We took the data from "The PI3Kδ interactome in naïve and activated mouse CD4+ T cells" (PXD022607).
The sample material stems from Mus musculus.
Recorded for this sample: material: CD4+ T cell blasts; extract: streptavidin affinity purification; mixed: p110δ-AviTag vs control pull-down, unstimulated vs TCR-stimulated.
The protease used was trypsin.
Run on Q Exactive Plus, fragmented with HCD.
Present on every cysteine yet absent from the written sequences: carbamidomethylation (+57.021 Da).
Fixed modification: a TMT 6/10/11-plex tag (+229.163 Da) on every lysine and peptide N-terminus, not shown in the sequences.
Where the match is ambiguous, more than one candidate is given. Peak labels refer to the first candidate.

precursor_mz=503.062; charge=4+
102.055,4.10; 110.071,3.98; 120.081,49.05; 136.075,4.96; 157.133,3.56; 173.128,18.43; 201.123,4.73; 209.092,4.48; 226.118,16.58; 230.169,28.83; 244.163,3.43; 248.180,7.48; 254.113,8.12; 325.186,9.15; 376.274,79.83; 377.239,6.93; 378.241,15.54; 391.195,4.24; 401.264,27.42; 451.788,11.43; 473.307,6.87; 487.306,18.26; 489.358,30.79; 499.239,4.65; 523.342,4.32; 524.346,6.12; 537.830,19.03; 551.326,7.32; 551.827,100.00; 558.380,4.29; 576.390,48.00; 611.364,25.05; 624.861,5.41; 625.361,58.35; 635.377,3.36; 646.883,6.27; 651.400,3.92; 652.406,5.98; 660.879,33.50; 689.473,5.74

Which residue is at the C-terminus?
Lysine, written K.

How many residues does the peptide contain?
The peptide is 12 residues long.

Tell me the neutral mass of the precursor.
The calculation (m/z − 1.00728) × 4 returns 2008.219 Da.

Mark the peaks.
E immonium 102.055, F immonium 120.081, IS-CO internal 173.128, IS internal 201.123, intact tag 230.169, y1 376.274, b3 2+ 401.264, b4 2+ 451.788, b5 2+ 487.306, y2 489.358, b6 2+ 551.827, y3-H2O 558.380, y3 576.390, b7 2+ 625.361, b8 2+ 660.879, y4 689.473

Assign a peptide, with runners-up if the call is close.
VKDTAEFAISIK
How sure: confident, 99%

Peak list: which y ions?
y1, y2, y3 and y4.

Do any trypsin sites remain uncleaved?
missed=1; after K2.